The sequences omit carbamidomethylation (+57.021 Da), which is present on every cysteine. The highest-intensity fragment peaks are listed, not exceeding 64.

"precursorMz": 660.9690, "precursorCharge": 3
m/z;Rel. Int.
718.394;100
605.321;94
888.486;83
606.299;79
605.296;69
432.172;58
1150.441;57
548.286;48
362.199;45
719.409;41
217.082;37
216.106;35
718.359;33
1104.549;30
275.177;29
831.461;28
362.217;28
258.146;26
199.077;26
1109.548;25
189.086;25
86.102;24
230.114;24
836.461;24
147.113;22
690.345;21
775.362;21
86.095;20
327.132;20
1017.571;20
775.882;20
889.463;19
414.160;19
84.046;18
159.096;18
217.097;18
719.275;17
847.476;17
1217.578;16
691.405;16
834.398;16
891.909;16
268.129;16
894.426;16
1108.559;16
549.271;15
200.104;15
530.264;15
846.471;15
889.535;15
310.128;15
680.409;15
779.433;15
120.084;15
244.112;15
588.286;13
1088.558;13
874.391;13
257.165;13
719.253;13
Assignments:
147.113 → y1 +K
362.199 → y3 +SQ
548.286 → y4 +W
605.296 → y5 +G
718.394 → y6 +L
831.461 → y7 +L
888.486 → y8 +G
1104.549 → y10 +SE
775.362 → y14(2+)
217.082 → b2 +DT
432.172 → b4 +QS
1150.441 → b11
258.146 → y2-NH3
530.264 → y4-H2O
588.286 → y5-NH3
874.391 → y16-NH3(2+)
327.132 → b3-H2O
414.160 → b4-H2O
189.086 → a2
230.114 → internal TQ
86.095 → imm(L/I)
Matches:
* DTQSPSTCSEGLLGWSQK: 0.99
PTMs: only the fixed ones | Chemical formula: C82H129N23O32S | Calculated monoisotopic mass: 1979.8895 Da | Precursor error: -2.2 ppm | Protein match: 182 kDa tankyrase-1-binding protein (TNKS1BP1, Q9C0C2) | Residues: 709-726 | Organism: Homo sapiens | Precursor neutral mass: 1979.885 Da | Order not fixed by the main ion series: D1-T2, Q3-S4, P5-C8, S9-E10, S16-Q17

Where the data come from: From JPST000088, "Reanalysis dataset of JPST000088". Species: Homo sapiens. Digestion: trypsin. The spectra were recorded on TripleTOF 5600.